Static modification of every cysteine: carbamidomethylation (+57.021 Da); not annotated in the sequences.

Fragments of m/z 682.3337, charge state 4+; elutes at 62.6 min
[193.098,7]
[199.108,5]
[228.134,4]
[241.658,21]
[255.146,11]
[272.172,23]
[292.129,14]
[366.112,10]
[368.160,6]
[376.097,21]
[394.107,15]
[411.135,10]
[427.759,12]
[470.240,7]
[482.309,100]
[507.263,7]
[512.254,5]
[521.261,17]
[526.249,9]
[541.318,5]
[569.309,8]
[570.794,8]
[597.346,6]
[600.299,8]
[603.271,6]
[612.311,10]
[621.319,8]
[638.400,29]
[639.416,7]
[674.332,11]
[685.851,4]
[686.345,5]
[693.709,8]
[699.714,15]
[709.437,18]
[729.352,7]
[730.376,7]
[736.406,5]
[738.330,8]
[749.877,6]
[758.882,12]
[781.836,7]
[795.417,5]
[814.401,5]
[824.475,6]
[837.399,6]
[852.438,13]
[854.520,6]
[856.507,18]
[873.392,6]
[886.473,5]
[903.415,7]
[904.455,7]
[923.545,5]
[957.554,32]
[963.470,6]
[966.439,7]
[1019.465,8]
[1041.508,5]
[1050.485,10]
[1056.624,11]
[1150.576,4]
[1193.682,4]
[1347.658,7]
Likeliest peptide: (carb)-CSYQPTMEGVHTVHVTFAGVPIPR (confidence 0.90)
Mods: carbamylation on the N-terminus
Intensity explained: 40%
From protein: Filamin-A (FLNA, P21333)
Taxon: Homo sapiens
Stretches of unproven order: C1-V13, G19-V20, P21-I22, P23-R24
Peak labels:
228.134 → internal-AGV
241.658 → y4²⁺
255.146 → y2-NH3
272.172 → y2
482.309 → y4
597.346 → y11²⁺
638.400 → y6
709.437 → y7
856.507 → y8
957.554 → y9
1056.624 → y10
1193.682 → y11

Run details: Sample species: Homo sapiens. Enzyme used for proteolysis: trypsin. MS/MS fragmentation: HCD.